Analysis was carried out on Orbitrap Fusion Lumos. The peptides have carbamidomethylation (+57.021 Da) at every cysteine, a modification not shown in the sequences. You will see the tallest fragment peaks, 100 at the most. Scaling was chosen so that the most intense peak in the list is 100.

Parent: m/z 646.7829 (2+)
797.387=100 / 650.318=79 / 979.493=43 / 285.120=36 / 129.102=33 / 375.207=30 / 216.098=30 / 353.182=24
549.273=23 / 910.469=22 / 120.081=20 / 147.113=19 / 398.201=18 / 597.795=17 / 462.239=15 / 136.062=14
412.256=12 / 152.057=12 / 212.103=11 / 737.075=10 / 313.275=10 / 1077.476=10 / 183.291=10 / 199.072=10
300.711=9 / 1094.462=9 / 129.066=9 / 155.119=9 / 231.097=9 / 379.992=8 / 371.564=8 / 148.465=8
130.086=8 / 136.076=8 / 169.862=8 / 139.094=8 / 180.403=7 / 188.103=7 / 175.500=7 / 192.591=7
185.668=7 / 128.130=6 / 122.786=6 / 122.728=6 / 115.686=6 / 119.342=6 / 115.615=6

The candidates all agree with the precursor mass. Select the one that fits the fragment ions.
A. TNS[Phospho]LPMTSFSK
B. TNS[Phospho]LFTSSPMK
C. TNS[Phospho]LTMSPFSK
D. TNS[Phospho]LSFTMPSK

TNS[Phospho]LFTSSPMK, labeled B.

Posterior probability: 0.99
Assignments: {"147.113": "y1+ +K", "375.207": "y3+ +PM", "462.239": "y4+ +S", "549.273": "y5+ +S", "650.318": "y6+ +T", "797.387": "y7+ +F", "910.469": "y8+ +L", "1077.476": "y9+ +S[Phospho]", "216.098": "b2+ +TN", "129.102": "y1-H2O+", "130.086": "y1-NH3+", "979.493": "y9-H3PO4+", "199.072": "b2-NH3+", "285.120": "b3-H3PO4+", "398.201": "b4-H3PO4+", "188.103": "a2+", "597.795": "precursor-H3PO4++", "120.081": "imm(F)"}